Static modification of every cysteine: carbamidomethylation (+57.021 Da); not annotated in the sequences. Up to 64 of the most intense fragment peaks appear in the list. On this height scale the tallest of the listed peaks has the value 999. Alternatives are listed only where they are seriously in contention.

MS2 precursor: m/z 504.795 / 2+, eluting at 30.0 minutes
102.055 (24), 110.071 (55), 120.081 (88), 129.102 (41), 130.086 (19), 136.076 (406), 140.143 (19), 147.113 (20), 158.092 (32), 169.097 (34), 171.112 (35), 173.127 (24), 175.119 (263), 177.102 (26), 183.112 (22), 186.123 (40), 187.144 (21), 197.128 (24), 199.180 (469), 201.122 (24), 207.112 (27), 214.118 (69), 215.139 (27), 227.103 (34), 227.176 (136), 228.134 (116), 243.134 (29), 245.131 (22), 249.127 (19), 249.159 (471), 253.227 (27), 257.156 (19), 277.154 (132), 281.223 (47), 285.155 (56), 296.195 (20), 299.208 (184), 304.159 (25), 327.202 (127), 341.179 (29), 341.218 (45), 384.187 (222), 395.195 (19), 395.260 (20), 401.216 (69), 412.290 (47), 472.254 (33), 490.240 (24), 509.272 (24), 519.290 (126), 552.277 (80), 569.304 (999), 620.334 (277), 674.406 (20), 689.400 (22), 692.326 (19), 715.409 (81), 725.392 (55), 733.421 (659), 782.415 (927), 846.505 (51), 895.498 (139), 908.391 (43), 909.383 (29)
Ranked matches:
#1 ILGGVPAPER (confidence 0.99)
Mods: none
Intensity explained: 55%
Backbone bonds with an ion: 9 of 9
Neutral mass: 1007.575 Da
Residues the ladder does not order: none
Peak assignments:
569.304: y5
782.415: y8
199.180: a2
175.119: y1
384.187: y3-NH3
895.498: y9
227.176: b2
327.202: internal-LGGV
228.134: internal-LGG
552.277: y5-NH3
401.216: y3
214.118: internal-GGV
285.155: y5++
725.392: y7
341.218: b4
171.112: internal-LG
169.097: internal-PA
227.103: internal-PE
472.254: y4
158.092: y1-NH3
304.159: y2
197.128: internal-VP
102.055: imm E
395.195: internal-PAPE

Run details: Conditions of this sample: run type: standard. The spectra were recorded with HCD fragmentation. No biological sample was used; the peptides were synthesised.